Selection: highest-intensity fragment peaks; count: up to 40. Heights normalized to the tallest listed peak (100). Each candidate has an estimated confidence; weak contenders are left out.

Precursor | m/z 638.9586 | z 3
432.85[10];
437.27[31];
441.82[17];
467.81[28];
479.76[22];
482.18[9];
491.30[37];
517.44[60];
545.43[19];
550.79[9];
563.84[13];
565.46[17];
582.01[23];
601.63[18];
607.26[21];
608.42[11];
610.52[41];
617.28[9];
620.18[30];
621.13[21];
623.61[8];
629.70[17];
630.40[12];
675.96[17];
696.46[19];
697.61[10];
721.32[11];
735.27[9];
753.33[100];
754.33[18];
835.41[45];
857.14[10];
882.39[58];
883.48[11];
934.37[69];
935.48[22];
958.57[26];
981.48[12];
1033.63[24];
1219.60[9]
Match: TM[Oxidation]ETQLDVVEGMQFDR - very strong, 99%
Formula: C79H127N21O30S2 | Calculated monoisotopic mass: 1913.8499 Da | Bond coverage: 8 of 15 | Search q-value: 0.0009 | Measured neutral mass: 1913.854 Da
Labelled peaks: y3 at 437.27 | y4 at 565.46 | y5 at 696.46 | y6 at 753.33 | y7 at 882.39 | y7^2 at 441.82 | y8 at 981.48 | y8^2 at 491.30 | b5 at 607.26 | b7 at 835.41 | b8 at 934.37 | b8^2 at 467.81 | b9 at 1033.63 | b9^2 at 517.44 | b10^2 at 582.01 | b11 at 1219.60 | b11^2 at 610.52 | b12^2 at 675.96 | y5 M+1 at 697.61 | y6 M+1 at 754.33 | y7 M+1 at 883.48 | b8 M+1 at 935.48

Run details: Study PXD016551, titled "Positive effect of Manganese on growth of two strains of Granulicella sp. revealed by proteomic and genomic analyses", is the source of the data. Taxonomy: Granulicella sp. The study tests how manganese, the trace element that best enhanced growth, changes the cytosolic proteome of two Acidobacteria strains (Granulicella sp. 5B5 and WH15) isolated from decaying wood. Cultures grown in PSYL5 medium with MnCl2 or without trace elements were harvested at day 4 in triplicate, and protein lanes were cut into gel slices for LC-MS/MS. Experimental condition: strain: WH15; genome: CP042596; material: cells (cytosolic protein extract); time: day 4 of growth; medium: PSYL5 medium. The proteins had been digested by trypsin. Instrument: LTQ Orbitrap Velos, CID. MS2 resolution: low (0.5 m/z tolerance).